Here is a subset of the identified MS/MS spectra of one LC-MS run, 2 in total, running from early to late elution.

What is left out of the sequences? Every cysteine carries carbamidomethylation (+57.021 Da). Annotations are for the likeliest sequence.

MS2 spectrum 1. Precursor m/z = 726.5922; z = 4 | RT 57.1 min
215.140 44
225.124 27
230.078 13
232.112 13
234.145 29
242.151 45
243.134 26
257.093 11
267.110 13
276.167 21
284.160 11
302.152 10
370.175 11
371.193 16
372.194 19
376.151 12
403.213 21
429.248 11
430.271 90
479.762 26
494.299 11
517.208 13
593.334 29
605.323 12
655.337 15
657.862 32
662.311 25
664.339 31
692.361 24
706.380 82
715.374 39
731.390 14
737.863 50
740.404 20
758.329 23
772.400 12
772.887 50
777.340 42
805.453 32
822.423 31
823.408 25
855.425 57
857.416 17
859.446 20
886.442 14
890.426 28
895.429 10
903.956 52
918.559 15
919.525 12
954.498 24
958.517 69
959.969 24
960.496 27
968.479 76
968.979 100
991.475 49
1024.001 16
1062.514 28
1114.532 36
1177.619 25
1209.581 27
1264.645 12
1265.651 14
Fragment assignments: 234.145 y2, 267.110 b2, 284.160 PVS internal, 370.175 PNTG internal, 430.271 y4, 479.762 b8(2+), 517.208 PNTGM(ox) internal, 593.334 y5, 655.337 b12-H2O(2+), 664.339 b12(2+), 731.390 b6, 737.863 b13(2+), 740.404 y6, 855.425 y7, 859.446 b7, 895.429 b15(2+), 954.498 y8, 958.517 b8, 1114.532 y9
Sequences that fit: {"HETLLHQVPNTGM(ox)WECVDFYPVSK": "99%"}
Modified residues: oxidation on M13 | Intensity explained: 31% | Cleavages seen: 13 of 23 | Measured neutral mass: 2902.340 Da
Likely co-fragmented peptide: WSDGSIVPDYLAK/2 at m/z 725.86, with 494.299 y4, 706.380 y6, 805.453 y7, 1177.619 y11, 1264.645 y12

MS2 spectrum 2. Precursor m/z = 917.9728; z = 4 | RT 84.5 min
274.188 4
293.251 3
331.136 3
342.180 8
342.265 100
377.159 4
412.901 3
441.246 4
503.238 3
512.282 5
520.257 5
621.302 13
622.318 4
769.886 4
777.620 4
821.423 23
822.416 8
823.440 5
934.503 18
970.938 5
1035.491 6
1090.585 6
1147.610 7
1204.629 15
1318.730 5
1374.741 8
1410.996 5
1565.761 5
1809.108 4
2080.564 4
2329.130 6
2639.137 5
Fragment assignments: 342.180 b3, 441.246 b4, 503.238 y4-NH3, 512.282 b5, 520.257 y4, 621.302 y5, 821.423 y7, 934.503 y8, 970.938 b19(2+), 1090.585 y10, 1147.610 y11, 1204.629 y12, 1374.741 y14
Sequences that fit: {"INNVALGCGHDNEGLFTGAAGLLGLGGGVLSITNQMK": "90%"}
Modified residues: only the fixed ones | Intensity explained: 40% | Cleavages seen: 12 of 36 | Measured neutral mass: 3667.862 Da

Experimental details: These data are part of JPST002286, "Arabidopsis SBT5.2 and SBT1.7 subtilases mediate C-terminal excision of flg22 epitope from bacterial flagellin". Sample conditions: organism: Arabidopsis thaliana; strain: Columbia; material: submerged culture medium; genotype: wild type; medium: B5 liquid medium with 1% sucrose; extract: Lys-C/trypsin digest. Proteins were digested with trypsin. Instrument: Q Exactive; fragmentation: HCD.